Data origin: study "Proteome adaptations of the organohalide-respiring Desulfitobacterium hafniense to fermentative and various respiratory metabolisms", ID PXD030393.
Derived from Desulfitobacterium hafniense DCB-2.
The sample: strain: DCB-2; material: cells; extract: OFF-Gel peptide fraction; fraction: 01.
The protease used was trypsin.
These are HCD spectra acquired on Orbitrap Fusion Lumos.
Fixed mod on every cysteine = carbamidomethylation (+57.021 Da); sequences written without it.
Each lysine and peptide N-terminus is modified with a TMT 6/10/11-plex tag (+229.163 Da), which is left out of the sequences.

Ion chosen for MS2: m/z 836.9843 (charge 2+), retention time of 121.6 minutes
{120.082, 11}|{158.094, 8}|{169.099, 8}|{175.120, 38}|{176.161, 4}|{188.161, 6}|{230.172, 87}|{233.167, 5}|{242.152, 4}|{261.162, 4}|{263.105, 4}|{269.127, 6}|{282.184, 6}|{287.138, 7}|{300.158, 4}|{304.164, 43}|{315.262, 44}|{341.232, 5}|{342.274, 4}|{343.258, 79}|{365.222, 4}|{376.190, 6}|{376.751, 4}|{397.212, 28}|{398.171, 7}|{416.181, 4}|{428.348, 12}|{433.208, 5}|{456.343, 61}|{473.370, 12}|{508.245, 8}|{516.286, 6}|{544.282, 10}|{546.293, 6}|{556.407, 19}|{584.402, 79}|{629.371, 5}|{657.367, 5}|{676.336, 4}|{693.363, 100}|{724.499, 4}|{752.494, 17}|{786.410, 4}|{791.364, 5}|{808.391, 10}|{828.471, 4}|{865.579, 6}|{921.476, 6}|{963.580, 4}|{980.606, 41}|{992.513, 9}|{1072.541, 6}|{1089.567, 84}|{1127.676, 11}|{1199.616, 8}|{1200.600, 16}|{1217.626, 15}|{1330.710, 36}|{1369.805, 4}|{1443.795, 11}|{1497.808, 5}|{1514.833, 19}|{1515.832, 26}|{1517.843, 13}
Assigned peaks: y1 = 175.12 | y2 = 304.16 | y3 = 433.21 | y4 = 546.29 | y5 = 693.36 | y6 = 808.39 | y7 = 921.48 | y8 = 992.51 | y9 = 1089.57 | y10 = 1217.63 | y11 = 1330.71 | b1 = 343.26 | b2 = 456.34 | b3 = 584.40 | b5 = 752.49 | b6 = 865.58 | b7 = 980.61 | b8 = 1127.68 | b10 = 1369.81 | y1-17 = 158.09 | y2-17 = 287.14 | y3-17 = 416.18 | y5-17 = 676.34 | y6-17 = 791.36 | y9-17 = 1072.54 | y10-18 = 1199.62 | y10-17 = 1200.60 | b7-17 = 963.58 | a1 = 315.26 | a2 = 428.35 | a3 = 556.41 | a5 = 724.50 | precursor-17^2 = 828.47 | int(PA) = 169.10 | int(FL-28) = 233.17 | int(LQ) = 242.15 | int(FL) = 261.16 | int(DF) = 263.11 | int(PAL) = 282.18 | int(ALD) = 300.16 | int(LDF) = 376.19 | int(PALD) = 397.21 | int(PALDF) = 544.28 | int(PALDFL) = 657.37 | Imm-F = 120.08 | cleaved tag = 230.17
Candidate: LLQPALDFLEER
Match probability: 0.99
Next best: none
Mods: only the fixed ones | Monoisotopic mass: 1671.9399 Da | Mass error: +8.5 ppm | Explained intensity: 87% | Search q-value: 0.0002 | From protein: Cobyric acid synthase (cobQ, B8G242) | Protein positions: 210-221 | Order taken from the database: none